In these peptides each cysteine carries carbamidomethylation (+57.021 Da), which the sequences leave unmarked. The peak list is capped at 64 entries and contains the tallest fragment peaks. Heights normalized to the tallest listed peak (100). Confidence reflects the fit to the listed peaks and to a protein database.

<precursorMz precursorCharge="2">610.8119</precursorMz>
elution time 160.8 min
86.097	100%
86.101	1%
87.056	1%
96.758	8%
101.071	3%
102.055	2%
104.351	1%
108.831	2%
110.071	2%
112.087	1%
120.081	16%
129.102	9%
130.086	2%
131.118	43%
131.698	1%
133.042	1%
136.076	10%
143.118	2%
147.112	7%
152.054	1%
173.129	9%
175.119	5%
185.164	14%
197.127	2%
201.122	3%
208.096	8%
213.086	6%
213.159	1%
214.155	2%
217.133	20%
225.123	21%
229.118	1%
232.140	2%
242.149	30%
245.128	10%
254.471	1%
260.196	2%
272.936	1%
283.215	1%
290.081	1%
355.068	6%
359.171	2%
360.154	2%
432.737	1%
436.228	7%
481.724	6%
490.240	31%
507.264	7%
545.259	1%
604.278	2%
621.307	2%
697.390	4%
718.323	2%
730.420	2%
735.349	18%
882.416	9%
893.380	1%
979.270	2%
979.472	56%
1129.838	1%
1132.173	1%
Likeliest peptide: LQPFNNAGFGR [99%]
Modified residues: none | Elemental formula: C55H81N17O15 | Theoretical neutral mass: 1219.6098 Da | Error: -0.5 ppm | Share of listed intensity explained: 68% | Cleavages seen: 8 of 10 | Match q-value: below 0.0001 | Protein match: Uncharacterized protein (TRIADDRAFT_62006, B3SCK6) | Protein positions: 816-826 | Precursor neutral mass: 1219.609 Da
Peak identities: imm L/I 86.10, imm N 87.06, imm Q 101.07, imm R-NH3 112.09, imm F 120.08, y1 175.12, a2 214.16, internal-PF-CO 217.13, b2-NH3 225.12, y2 232.14, b2 242.15, internal-PF 245.13, internal-PFN 359.17, y4 436.23, y9-NH3++ 481.72, y9++ 490.24, y5 507.26, y6-NH3 604.28, y6 621.31, y7-NH3 718.32, y7 735.35, y8 882.42, y9 979.47

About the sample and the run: The sample was prepared from Trichoplax sp. H2. The digest was prepared with trypsin. These are HCD spectra acquired on Q Exactive.